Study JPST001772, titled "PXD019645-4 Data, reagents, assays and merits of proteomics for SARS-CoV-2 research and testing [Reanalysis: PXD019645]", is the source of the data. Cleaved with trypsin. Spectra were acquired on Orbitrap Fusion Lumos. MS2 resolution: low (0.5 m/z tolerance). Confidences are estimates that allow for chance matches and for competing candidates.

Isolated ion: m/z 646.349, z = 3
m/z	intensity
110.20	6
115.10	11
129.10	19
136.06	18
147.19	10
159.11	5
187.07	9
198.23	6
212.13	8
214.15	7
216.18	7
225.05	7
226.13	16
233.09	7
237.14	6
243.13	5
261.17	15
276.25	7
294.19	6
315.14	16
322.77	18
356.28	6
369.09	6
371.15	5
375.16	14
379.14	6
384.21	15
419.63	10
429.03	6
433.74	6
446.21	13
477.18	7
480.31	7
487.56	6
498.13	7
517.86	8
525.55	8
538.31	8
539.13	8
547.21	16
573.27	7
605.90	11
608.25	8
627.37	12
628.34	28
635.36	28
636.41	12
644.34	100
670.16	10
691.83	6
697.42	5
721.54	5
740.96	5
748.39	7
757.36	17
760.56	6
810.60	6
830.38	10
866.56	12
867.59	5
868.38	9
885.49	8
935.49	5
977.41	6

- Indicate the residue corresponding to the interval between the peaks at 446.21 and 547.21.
  The spacing comes out at 101.00. That corresponds to threonine (T), residue mass 101.05.

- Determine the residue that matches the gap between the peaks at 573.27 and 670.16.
  A residue mass of 97.05, that of proline (P), matches the observed gap of 96.89.

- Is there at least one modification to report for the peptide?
  No.

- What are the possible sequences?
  {"LEKDSPPVSVQIPTGQNK": "99%"}

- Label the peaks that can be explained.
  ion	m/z
y1-H2O	129.10
y1	147.19
b2-H2O	225.05
y2	261.17
y6++	322.77
b7++	384.21
b8++	433.74
y4	446.21
b9++	477.18
y5	547.21
b5	573.27
y6-NH3	627.37
y6	644.34
b6	670.16
y7	757.36
b16-NH3++ or b16-H2O++	830.38
b8	866.56
b8 M+1	867.59
y8-NH3	868.38
y8	885.49
b9-H2O	935.49

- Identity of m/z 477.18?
  Assignment for m/z 477.18: b9++, i.e. the first 9 residues (LEKDSPPVS), charge 2+.

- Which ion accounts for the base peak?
  The ion y6 gives the peak at m/z 644.34; it corresponds to the last 6 residues (PTGQNK), charge 1+.

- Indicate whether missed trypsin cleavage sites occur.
  It contains 1, located after K3.